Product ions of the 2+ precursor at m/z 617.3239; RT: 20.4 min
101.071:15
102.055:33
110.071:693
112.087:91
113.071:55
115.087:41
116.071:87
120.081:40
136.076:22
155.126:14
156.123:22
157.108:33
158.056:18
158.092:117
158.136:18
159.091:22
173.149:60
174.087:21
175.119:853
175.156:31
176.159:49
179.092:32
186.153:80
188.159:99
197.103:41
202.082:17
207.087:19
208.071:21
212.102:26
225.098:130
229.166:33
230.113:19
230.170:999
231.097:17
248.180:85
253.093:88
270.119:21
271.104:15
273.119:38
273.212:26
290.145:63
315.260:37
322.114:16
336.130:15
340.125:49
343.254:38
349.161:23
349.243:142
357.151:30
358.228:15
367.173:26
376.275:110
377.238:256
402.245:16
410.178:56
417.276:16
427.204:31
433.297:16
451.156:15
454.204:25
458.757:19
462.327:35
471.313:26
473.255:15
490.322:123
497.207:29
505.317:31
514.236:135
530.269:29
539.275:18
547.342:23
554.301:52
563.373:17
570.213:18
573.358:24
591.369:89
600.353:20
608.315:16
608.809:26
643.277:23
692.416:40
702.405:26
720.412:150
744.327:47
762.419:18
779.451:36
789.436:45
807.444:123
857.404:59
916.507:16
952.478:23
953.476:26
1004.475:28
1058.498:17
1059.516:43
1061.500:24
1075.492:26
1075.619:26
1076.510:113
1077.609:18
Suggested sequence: (tmt)-FLTESHDR, confident
Modifications: a TMT 6/10/11-plex tag on the N-terminus | Chemical formula: C51[13C]4H85N14[15N]O17 | Calculated mass: 1232.6352 Da | Precursor mass error: -1.6 ppm | Explained intensity: 72% | Bond coverage: 7 of 7 | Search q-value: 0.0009 | Protein: Serine protease HTRA1 (HTRA1, Q92743) | Residues: 363-370
Assigned peaks:
m/z 102.06: immonium E
m/z 110.07: immonium H
m/z 112.09: immonium R-NH3
m/z 120.08: immonium F
m/z 157.11: y1-H2O
m/z 158.09: y1-NH3
m/z 175.12: y1
m/z 197.10: internal SH-CO
m/z 207.09: internal SH-H2O
m/z 225.10: internal SH
m/z 230.17: intact tag
m/z 231.10: internal TE
m/z 253.09: internal HD
m/z 273.12: y2-NH3
m/z 290.15: y2
m/z 322.11: internal SHD-H2O
m/z 340.13: internal SHD
m/z 349.24: a1
m/z 377.24: b1
m/z 410.18: y3-NH3
m/z 427.20: y3
m/z 462.33: a2
m/z 490.32: b2
m/z 497.21: y4-NH3
m/z 514.24: y4
m/z 530.27: b7^2
m/z 563.37: a3
m/z 573.36: b3-H2O
m/z 591.37: b3
m/z 608.32: parent-H2O^2
m/z 608.81: parent-NH3^2
m/z 643.28: y5
m/z 692.42: a4
m/z 702.41: b4-H2O
m/z 720.41: b4
m/z 744.33: y6
m/z 779.45: a5
m/z 789.44: b5-H2O
m/z 807.44: b5
m/z 857.40: y7

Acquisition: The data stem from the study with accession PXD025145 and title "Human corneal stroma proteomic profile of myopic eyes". Taxon: Homo sapiens. Cross-sectional case-control study comparing the corneal stroma proteome of eyes with low versus high myopia, using lenticules removed during small incision lenticule extraction surgery. Nine eyes per group were pooled into three mixtures per group, labelled with TMT and analysed together in one multiplex split into fractions; key proteins were validated by PRM. Recorded for this sample: run type: fraction series; material: corneal stroma tissue (surgical lenticule); clinical group: myopia; tmt channels: low myopia (3 pools) and high myopia (3 pools); fraction: fraction 5. Digestion: trypsin. Note that the data were acquired on Q Exactive with HCD fragmentation.